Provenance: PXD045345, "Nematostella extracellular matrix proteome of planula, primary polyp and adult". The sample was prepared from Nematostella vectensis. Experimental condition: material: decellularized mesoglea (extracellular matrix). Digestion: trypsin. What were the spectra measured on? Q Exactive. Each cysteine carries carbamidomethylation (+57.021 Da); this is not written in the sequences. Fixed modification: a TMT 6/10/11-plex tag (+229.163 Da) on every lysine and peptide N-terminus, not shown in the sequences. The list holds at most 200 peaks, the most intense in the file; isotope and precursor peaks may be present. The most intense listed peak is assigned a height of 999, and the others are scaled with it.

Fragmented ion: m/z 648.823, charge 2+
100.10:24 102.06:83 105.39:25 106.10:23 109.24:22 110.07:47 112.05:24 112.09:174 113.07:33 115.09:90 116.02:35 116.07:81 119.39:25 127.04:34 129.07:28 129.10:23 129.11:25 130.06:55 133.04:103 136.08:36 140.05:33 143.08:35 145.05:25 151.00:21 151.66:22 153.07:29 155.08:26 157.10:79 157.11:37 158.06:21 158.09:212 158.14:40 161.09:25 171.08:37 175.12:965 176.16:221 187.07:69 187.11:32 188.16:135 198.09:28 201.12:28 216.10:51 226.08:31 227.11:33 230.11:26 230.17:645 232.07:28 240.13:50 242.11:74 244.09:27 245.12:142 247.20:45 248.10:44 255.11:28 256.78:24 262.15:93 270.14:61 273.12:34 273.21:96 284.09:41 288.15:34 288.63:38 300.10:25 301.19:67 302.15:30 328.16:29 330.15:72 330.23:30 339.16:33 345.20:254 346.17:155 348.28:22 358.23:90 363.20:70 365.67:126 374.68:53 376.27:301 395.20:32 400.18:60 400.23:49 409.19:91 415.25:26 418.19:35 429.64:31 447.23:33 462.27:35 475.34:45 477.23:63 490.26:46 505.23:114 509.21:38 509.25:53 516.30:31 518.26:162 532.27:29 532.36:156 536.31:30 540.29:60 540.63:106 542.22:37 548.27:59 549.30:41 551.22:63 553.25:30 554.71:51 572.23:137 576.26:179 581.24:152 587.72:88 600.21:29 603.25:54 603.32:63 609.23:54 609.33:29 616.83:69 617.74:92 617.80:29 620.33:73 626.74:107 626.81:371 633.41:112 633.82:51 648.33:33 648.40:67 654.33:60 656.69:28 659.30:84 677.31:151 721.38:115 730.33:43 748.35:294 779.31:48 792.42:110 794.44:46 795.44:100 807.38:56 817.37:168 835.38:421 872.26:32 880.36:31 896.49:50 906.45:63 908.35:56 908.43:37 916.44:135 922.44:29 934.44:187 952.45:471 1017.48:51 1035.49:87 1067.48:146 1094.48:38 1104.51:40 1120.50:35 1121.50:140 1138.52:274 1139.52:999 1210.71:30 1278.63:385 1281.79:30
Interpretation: DCATASVTSR
P(correct): 99%
Modified residues: only the fixed ones
Molecular formula: C48[13C]4H90N15[15N]O20S
Explained intensity: 41%
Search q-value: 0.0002
Organism: Nematostella vectensis
Precursor neutral mass: 1295.631 Da
Assigned peaks: 112.09 imm(R-NH3) | 129.11 imm(R) | 133.04 imm(C(cam)) | 157.11 y1-H2O | 158.09 y1-NH3 | 175.12 y1 | 230.17 cleaved tag | 245.12 y2-NH3 | 262.15 y2 | 270.14 int. SVT-H2O | 288.15 int. SVT | 345.20 b1 | 346.17 y3-NH3 | 363.20 y3 | 462.27 y4 | 477.23 a2 | 505.23 b2 | 532.27 y5-NH3 | 548.27 a3 | 549.30 y5 | 576.26 b3 | 620.33 y6 | 659.30 b4-H2O | 677.31 b4 | 721.38 y7 | 730.33 b5-H2O | 748.35 b5 | 792.42 y8 | 807.38 a6 | 817.37 b6-H2O | 835.38 b6 | 906.45 a7 | 916.44 b7-H2O | 934.44 b7 | 952.45 y9 | 1017.48 b8-H2O | 1035.49 b8 | 1104.51 b9-H2O